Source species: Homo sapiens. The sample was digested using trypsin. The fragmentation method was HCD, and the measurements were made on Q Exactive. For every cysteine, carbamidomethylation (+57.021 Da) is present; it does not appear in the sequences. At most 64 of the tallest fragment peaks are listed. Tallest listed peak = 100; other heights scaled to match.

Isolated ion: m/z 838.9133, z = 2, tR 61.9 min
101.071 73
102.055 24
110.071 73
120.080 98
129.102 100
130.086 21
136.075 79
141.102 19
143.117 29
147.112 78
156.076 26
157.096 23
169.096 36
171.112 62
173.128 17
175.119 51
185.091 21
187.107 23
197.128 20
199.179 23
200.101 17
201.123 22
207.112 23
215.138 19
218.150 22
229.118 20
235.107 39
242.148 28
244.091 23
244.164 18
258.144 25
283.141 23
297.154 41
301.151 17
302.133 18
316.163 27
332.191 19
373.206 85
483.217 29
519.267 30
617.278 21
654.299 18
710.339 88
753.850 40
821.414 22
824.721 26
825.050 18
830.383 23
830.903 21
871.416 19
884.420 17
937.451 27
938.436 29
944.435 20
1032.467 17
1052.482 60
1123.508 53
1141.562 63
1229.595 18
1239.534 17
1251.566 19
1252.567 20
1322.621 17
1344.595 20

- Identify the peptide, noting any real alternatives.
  {"GLSPAQADSQ(deam)FLENAK": 0.90}

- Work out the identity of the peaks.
  y1+ +K = 147.112 | y2+ +A = 218.150 | y3+ +N = 332.191 | y8+ = 937.451 | y9+ +D = 1052.482 | y10+ +A = 1123.508 | y11+ +Q = 1251.566 | y12+ +A = 1322.621 | y13++ +P = 710.339 | y14++ +S = 753.850 | b2+ +GL = 171.112 | b3+ +S = 258.144 | y1-H2O+ = 129.102 | y1-NH3+ = 130.086 | y2-NH3+ = 201.123 | y11-H2O++ = 617.278 | b10-H2O+ = 938.436 | a2+ = 143.117 | p-NH3++ = 830.383 | PAQ internal = 297.154 | PAQAD internal = 483.217 | imm Q = 101.071 | imm E = 102.055 | imm F = 120.080 | y11+ 13C = 1252.567

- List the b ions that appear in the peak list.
  b2 and b3.